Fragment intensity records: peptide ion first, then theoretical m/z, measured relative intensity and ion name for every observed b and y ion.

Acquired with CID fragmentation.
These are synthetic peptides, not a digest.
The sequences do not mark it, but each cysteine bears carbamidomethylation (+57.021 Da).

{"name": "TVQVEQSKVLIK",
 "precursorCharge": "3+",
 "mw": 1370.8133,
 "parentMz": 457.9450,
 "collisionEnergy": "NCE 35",
 "mass": [201.123, 329.182, 472.349, 522.327, 586.356, 635.890],
 "rel_int": [9, 1, 1, 6, 100, 2],
 "label": ["b2", "b3", "y4", "y9^2", "y10^2", "y11^2"]}

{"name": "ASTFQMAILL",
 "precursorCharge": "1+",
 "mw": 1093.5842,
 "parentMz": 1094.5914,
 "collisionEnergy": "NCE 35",
 "mass": [429.307, 560.348, 666.292, 688.406, 737.329, 835.475, 850.413, 963.497],
 "rel_int": [2, 4, 6, 2, 15, 4, 81, 100],
 "label": ["y4", "y5", "b6", "y6", "b7", "y7", "b8", "b9"]}

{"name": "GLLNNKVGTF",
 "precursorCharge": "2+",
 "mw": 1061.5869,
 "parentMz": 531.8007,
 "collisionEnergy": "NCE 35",
 "mass": [166.086, 171.113, 267.134, 284.197, 324.155, 390.206, 398.240, 398.737, 423.224, 446.748, 449.261, 503.290, 512.283, 551.319, 640.378, 665.362, 739.446, 779.405, 796.468, 892.489, 897.515],
 "rel_int": [12, 8, 8, 13, 10, 2, 6, 3, 15, 100, 12, 20, 10, 13, 14, 25, 29, 57, 8, 21, 19],
 "label": ["y1", "b2", "y2", "b3", "y3", "y7^2", "b4", "b8^2", "y4", "y8^2", "b9^2", "y9^2", "b5", "y5", "b6", "y6", "b7", "y7", "b8", "y8", "b9"]}

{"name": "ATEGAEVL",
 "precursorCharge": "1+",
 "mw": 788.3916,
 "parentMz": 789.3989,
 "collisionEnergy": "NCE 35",
 "mass": [359.156, 430.193, 488.271, 559.236, 617.314, 658.304, 718.362],
 "rel_int": [1, 5, 3, 25, 8, 100, 2],
 "label": ["b4", "b5", "y5", "b6", "y6", "b7", "y7"]}

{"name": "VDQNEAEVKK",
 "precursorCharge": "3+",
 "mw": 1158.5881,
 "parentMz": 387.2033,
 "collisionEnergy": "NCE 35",
 "mass": [187.642, 215.103, 287.682, 343.161, 374.276, 409.224, 457.204, 473.254, 503.319, 530.767, 574.356, 586.247],
 "rel_int": [6, 9, 6, 3, 3, 6, 1, 30, 6, 100, 2, 5],
 "label": ["y3^2", "b2", "y5^2", "b3", "y3", "y7^2", "b4", "y8^2", "y4", "y9^2", "y5", "b5"]}

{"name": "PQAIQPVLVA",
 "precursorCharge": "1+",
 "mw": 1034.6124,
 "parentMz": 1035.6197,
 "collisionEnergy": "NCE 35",
 "mass": [297.156, 410.240, 498.329, 538.298, 626.387, 734.420, 847.504, 946.572],
 "rel_int": [2, 7, 8, 29, 8, 14, 38, 100],
 "label": ["b3", "b4", "y5", "b5", "y6", "b7", "b8", "b9"]}

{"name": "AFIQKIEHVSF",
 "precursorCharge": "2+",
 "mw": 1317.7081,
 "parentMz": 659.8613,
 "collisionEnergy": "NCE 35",
 "mass": [219.113, 253.118, 332.197, 352.187, 366.190, 415.742, 430.237, 460.255, 484.272, 489.246, 494.267, 533.806, 550.809, 577.322, 588.350, 618.288, 624.343, 701.434, 731.372, 830.477, 859.467, 967.536, 987.526, 1066.604, 1100.610],
 "rel_int": [15, 8, 12, 6, 3, 6, 3, 9, 64, 29, 5, 100, 68, 79, 12, 11, 12, 17, 17, 32, 26, 32, 17, 15, 11],
 "label": ["b2", "y2", "b3", "y3", "y6^2", "b7^2", "y7^2", "b4", "b8^2", "y4", "y8^2", "b9^2", "y9^2", "b10^2", "b5", "y5", "y10^2", "b6", "y6", "b7", "y7", "b8", "y8", "b9", "y9"]}

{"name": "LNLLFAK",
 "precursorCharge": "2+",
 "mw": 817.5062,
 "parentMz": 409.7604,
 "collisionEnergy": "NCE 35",
 "mass": [147.113, 218.150, 228.134, 296.197, 341.218, 353.218, 365.218, 454.302, 478.302, 591.386, 601.371, 672.408, 705.429],
 "rel_int": [6, 7, 57, 11, 19, 1, 39, 4, 43, 100, 2, 3, 21],
 "label": ["y1", "y2", "b2", "y5^2", "b3", "y6^2", "y3", "b4", "y4", "y5", "b5", "b6", "y6"]}

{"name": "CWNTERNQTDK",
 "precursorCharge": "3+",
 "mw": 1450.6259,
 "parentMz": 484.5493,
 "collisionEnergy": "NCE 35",
 "mass": [147.113, 262.140, 347.117, 363.187, 381.199, 424.179, 445.720, 461.160, 496.244, 545.230, 553.265, 562.208, 595.754, 605.289, 646.305, 653.267],
 "rel_int": [4, 4, 16, 5, 11, 4, 16, 9, 25, 14, 100, 2, 5, 4, 36, 14],
 "label": ["y1", "y2", "b2", "y3", "y6^2", "b6^2", "y7^2", "b3", "y8^2", "b8^2", "y9^2", "b4", "b9^2", "y5", "y10^2", "b10^2"]}

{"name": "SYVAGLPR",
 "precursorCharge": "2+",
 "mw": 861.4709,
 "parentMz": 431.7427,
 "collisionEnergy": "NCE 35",
 "mass": [251.103, 272.172, 306.695, 350.171, 385.256, 388.227, 421.208, 442.277, 478.230, 513.314, 591.314, 612.383],
 "rel_int": [66, 17, 21, 68, 10, 2, 54, 82, 7, 100, 12, 95],
 "label": ["b2", "y2", "y6^2", "b3", "y3", "y7^2", "b4", "y4", "b5", "y5", "b6", "y6"]}